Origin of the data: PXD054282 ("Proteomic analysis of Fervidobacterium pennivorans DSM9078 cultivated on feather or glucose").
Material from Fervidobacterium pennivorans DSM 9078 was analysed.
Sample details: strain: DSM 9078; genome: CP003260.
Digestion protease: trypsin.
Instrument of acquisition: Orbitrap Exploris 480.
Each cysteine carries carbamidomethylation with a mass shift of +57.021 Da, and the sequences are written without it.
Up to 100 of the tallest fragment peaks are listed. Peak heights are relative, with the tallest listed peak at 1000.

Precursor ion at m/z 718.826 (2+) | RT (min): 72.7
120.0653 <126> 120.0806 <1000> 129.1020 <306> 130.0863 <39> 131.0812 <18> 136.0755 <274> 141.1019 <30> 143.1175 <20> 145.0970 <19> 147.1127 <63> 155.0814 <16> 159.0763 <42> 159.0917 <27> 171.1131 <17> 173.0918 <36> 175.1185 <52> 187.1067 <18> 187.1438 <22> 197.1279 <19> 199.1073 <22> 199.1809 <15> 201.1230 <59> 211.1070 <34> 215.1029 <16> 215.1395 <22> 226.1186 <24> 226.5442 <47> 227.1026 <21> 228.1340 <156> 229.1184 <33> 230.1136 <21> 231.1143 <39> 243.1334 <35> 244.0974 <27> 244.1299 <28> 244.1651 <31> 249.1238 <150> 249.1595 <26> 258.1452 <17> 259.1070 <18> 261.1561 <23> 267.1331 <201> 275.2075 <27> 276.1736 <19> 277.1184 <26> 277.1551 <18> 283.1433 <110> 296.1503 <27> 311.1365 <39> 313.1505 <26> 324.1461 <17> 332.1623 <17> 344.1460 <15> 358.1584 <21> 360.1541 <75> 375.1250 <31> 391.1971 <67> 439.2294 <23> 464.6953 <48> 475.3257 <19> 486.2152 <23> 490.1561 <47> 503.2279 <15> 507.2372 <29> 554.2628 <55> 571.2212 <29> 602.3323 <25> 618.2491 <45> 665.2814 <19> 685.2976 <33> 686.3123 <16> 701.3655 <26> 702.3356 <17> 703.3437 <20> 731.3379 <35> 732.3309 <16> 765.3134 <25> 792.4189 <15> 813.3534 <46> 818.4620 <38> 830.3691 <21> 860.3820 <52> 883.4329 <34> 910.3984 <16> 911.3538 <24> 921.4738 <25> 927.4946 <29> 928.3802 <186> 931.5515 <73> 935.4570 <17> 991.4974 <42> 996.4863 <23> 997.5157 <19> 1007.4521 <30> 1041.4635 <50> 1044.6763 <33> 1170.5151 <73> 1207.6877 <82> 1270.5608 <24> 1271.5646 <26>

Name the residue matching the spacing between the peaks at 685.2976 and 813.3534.
Gap: 128.0558 | Match: glutamine (Q) | Residue mass: 128.0586

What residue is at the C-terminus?
Threonine [T].

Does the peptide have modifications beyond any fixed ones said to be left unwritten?
None.

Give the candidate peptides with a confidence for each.
YFKDMQDIEFT (confident, 99%)

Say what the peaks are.
mz,ion
120.0653,y1
267.1331,y2
311.1365,b2
439.2294,b3
554.2628,b4
685.2976,b5
813.3534,b6
928.3802,b7
464.6953,b7^2
1041.4635,b8
1170.5151,b9
249.1238,y2-H2O
911.3538,b7-NH3
283.1433,a2
201.1230,internal DI-CO
215.1395,internal IE-CO
229.1184,internal DI
243.1334,internal IE
244.1299,internal KD
259.1070,internal EF-H2O
277.1184,internal EF
358.1584,internal DIE
391.1971,internal FKD
486.2152,internal QDIE
490.1561,internal DMQD
503.2279,internal KDMQ
120.0806,Imm-F
136.0755,Imm-Y

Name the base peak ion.
m/z 120.0806 corresponds to Imm-F, i.e. the immonium ion of phenylalanine.

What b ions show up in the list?
b2, b3, b4, b5, b6, b7, b8 and b9.

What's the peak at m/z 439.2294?
Peak m/z 439.2294 -> b3: the first 3 residues (YFK), charge 1+.